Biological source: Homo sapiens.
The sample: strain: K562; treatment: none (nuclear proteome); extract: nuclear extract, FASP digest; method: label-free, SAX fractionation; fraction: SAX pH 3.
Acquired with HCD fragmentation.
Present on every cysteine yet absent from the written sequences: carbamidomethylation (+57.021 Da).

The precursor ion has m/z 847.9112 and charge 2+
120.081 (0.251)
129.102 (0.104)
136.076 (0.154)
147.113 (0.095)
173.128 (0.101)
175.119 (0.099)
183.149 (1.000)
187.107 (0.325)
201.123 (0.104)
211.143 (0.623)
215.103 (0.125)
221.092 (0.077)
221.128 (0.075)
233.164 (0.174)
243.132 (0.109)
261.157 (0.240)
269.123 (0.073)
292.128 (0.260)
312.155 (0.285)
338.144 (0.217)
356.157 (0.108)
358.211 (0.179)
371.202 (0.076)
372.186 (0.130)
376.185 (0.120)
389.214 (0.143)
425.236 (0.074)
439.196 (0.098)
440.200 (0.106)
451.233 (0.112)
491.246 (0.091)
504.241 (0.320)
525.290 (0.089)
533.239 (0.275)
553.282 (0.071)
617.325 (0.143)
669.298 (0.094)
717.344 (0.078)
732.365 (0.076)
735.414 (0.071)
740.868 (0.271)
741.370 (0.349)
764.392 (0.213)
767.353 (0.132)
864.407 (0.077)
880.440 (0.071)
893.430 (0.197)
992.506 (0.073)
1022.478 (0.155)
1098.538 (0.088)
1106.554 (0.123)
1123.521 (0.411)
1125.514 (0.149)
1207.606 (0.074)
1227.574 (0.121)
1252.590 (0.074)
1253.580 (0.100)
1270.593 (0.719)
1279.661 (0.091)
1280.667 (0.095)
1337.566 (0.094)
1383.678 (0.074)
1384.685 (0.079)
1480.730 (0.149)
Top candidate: DVPIFTEEFLDQNK
Estimated confidence: 0.90
Molecular formula: C77H115N17O26 | Precursor mass error: -7.1 ppm | Explained intensity: 65% | Backbone bonds with an ion: 12 of 13 | Source protein: SWI/SNF-related matrix-associated actin-dependent regulator of chromatin subfamily E member 1-related (HMG20B, Q9P0W2) | Position in protein: 184-197 | Neutral mass: 1693.808 Da | Order taken from the database: D1-V2
Peak annotations:
Imm-F 120.081
y1-H2O 129.102
y1 147.113
internal PI-CO 183.149
a2 187.107
internal PI 211.143
b2 215.103
y2 261.157
b3 312.155
internal PIF 358.211
y3-H2O 371.202
y3-NH3 372.186
internal FLD 376.185
y3 389.214
b4 425.236
internal IFTE 491.246
y4 504.241
y5 617.325
internal PIFTEE 717.344
y12 2+ 740.868
y12 2+ iso1 741.370
y6 764.392
y7 893.430
y8 1022.478
y9 1123.521
y10-H2O 1252.590
y10 1270.593
y11 1383.678
y11 iso1 1384.685
y12 1480.730